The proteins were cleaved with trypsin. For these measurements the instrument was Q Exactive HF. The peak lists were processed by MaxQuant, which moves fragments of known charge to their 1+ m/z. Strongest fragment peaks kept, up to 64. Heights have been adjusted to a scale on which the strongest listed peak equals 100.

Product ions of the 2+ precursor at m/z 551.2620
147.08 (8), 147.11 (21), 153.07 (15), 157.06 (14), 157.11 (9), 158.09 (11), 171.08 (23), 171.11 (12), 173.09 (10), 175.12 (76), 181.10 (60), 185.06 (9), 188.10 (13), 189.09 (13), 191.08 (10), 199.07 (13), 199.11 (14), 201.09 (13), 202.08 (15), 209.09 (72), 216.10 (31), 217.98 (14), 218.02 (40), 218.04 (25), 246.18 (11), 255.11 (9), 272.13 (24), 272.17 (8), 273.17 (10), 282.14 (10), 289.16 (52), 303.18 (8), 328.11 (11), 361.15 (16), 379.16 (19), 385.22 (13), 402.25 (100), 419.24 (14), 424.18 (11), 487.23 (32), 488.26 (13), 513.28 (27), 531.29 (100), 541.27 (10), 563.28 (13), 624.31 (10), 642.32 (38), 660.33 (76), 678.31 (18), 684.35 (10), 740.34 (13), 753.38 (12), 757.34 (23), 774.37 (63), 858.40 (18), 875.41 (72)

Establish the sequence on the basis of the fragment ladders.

The precursor's neutral mass is 1100.509 Da, given m/z 551.2620 and charge 2+.

Stepping through the y ions from the C-terminus, beginning from water plus a proton (19.018):
y1 175.12: +156.10 = R
y2 289.16: +114.04 = N
y3 402.25: +113.09 = L/I
y4 531.29: +129.04 = E
y5 660.33: +129.04 = E
y6 774.37: +114.04 = N
y7 875.41: +101.04 = T
From the last y ion up to MH+: 226.11 = a gap that could be E + P

These steps get as far as {226.11}TNEELNR, leaving the gaps open. Read L as L or I.

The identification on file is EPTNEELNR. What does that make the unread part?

226.11 Da is EP, whose residues add up to 226.095.
Peptide mass: 1100.510 Da (calculated).

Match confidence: 0.99
Peak assignments: 175.12 = y_1, 289.16 = y_2, 402.25 = y_3, 531.29 = y_4, 660.33 = y_5, 774.37 = y_6, 875.41 = y_7, 157.11 = y_1-H2O, 158.09 = y_1-NH3, 272.13 = y_2-NH3, 385.22 = y_3-NH3, 513.28 = y_4-H2O, 642.32 = y_5-H2O, 757.34 = y_6-NH3, 858.40 = y_7-NH3, 209.09 = b_2-H2O, 424.18 = b_4-H2O, 199.11 = a_2, 188.10 = internal TN-CO, 216.10 = internal TN